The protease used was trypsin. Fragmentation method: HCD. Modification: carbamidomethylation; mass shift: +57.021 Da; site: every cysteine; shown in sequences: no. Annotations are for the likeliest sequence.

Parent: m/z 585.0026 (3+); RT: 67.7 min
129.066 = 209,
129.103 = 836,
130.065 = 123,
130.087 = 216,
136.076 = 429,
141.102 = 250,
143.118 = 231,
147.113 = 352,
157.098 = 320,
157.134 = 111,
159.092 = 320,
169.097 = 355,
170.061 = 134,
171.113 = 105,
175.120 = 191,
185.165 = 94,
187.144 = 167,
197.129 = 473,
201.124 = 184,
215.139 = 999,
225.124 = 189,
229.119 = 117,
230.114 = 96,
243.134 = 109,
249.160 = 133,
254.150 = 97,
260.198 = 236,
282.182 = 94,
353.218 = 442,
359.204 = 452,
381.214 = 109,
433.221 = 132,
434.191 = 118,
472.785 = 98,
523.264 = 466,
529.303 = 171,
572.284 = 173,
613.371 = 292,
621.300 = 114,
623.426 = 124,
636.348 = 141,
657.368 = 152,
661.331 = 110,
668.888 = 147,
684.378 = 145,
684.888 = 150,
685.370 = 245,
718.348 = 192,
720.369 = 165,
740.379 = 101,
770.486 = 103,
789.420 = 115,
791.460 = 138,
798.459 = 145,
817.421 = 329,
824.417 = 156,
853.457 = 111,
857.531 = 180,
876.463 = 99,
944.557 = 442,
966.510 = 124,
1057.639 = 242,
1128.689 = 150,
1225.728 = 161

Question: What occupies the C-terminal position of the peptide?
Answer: K, that is, lysine.

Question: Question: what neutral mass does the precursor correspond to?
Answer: It comes to 1751.986 Da, via (m/z − 1.00728) × 3.

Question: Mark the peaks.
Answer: {"129.103": "y1-H2O", "130.087": "y1-NH3", "147.113": "y1", "187.144": "y3(2+)", "215.139": "a2", "225.124": "b2-H2O", "243.134": "b2", "260.198": "y2", "282.182": "int. PAL", "381.214": "b4-H2O", "472.785": "y8(2+)", "613.371": "y11(2+)", "623.426": "y5", "668.888": "y12-H2O(2+)", "770.486": "y6", "857.531": "y7", "944.557": "y8", "1057.639": "y9", "1128.689": "y10", "1225.728": "y11"}

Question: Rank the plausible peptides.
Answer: EIGVEPALSSFHLIIK (99%)

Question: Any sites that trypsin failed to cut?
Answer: There are none.

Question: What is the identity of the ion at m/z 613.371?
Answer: The peak at m/z 613.371 belongs to y11(2+), i.e. the last 11 residues (PALSSFHLIIK), charge 2+.

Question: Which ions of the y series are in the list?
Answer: y1, y2, y3, y5, y6, y7, y8, y9, y10 and y11.